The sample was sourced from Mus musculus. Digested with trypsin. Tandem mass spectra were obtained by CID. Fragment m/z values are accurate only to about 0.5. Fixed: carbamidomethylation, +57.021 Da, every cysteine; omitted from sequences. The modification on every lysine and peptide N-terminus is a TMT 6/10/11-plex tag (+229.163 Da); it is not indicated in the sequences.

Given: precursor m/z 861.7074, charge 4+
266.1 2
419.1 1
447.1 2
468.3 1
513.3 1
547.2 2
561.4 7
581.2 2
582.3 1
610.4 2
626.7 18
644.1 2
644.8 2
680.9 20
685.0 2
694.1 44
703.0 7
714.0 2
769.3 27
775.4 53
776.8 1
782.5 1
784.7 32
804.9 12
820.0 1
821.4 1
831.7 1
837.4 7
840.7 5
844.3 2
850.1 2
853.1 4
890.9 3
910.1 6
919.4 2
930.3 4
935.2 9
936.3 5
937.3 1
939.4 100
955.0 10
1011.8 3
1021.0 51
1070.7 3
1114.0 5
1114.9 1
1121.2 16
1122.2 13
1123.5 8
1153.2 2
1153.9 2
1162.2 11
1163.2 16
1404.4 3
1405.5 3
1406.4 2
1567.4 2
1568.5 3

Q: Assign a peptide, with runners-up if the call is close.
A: MDTDQDWPSVYPTAAPFKPSAVPLPVR
Estimated probability: 0.99

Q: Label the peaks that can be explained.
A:
m/z 804.9: y13 2+
m/z 890.9: y15 2+
m/z 939.4: y16 2+
m/z 626.7: y16 3+
m/z 1021.0: y17 2+
m/z 680.9: y17 3+
m/z 1114.0: y19 2+
m/z 1162.2: y20 2+
m/z 935.2: b6
m/z 1121.2: b7
m/z 1404.4: b10
m/z 784.7: b11 2+
m/z 775.4: y20 3+ or b11-H2O 2+
m/z 936.3: b6 M+1
m/z 1122.2: b7 M+1
m/z 1405.5: b10 M+1

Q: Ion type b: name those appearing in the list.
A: b6, b7, b10 and b11.